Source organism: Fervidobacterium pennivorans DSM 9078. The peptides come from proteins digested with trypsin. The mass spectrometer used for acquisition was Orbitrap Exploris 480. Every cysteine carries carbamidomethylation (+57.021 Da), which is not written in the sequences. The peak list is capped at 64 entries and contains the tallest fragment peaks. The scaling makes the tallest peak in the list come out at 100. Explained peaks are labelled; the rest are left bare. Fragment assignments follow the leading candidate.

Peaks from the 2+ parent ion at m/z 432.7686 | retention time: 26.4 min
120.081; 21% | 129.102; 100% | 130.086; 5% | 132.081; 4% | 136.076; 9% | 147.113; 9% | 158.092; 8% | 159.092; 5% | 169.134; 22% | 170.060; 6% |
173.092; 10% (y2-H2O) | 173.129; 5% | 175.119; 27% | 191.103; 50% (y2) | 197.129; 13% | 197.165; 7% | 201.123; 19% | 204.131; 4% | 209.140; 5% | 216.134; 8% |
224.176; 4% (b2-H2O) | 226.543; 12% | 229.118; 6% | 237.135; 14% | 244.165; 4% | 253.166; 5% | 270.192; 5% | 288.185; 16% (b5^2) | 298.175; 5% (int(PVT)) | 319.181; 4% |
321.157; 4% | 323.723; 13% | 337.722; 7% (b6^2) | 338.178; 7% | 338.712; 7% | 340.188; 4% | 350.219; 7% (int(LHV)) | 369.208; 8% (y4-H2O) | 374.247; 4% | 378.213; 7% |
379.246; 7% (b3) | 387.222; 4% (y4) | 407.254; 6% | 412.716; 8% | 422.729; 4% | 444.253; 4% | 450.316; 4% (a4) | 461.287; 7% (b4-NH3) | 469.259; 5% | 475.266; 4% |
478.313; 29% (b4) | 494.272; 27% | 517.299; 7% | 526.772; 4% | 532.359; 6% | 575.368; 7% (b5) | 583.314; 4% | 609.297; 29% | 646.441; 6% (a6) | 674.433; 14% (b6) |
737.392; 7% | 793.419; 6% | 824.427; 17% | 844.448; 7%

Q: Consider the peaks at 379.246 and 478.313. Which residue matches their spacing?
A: Peak-to-peak difference 99.067; matches valine (V), residue mass 99.068.

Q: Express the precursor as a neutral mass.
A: (m/z − 1.00728) × 2 = 863.523 Da.

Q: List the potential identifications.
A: KLHVPVTA (prob. 85%) or other (prob. 15%)

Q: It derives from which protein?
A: DUF4438 domain-containing protein (Ferpe_0637, H9UB73), residues 177 to 184.